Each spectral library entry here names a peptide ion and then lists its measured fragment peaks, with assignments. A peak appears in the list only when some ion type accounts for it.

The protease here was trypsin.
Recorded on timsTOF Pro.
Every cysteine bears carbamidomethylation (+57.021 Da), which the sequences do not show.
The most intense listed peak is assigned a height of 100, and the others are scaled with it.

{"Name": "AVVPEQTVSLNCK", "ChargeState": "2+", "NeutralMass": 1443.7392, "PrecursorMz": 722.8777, "data": [[355.163, 9, "internal PEQ"], [421.184, 6, "y3"], [456.207, 10, "internal PEQT"], [517.247, 3, "y4-17"], [534.268, 4, "y4"], [555.274, 7, "internal PEQTV"], [579.771, 3, "y10-17^2+"], [621.302, 45, "y5"], [720.370, 22, "y6"], [821.417, 15, "y7"], [932.445, 4, "y8-17"], [949.472, 18, "y8"], [1061.480, 3, "y9-17"], [1078.533, 7, "y9"], [1175.567, 100, "y10"], [1274.643, 22, "y11"]]}
How sure: 99%

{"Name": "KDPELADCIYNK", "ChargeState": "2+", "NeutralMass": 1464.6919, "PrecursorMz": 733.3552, "data": [[226.118, 3, "b2-18"], [244.128, 4, "b2"], [340.184, 2, "internal PEL"], [424.219, 7, "y3"], [455.214, 2, "internal DPEL"], [470.222, 7, "b4"], [526.250, 3, "internal PELAD"], [537.300, 2, "y4"], [566.281, 2, "b5-17"], [583.312, 5, "b5"], [594.776, 2, "b10-17^2+"], [669.302, 2, "y11^2+"], [697.335, 6, "y5"], [752.342, 1, "b7-17"], [769.369, 4, "b7"], [812.359, 6, "y6"], [883.396, 13, "y7"], [929.406, 3, "b8"], [996.482, 10, "y8"], [1205.537, 4, "b10"], [1222.580, 32, "y10"], [1465.695, 100, "parent"]]}
How sure: 99%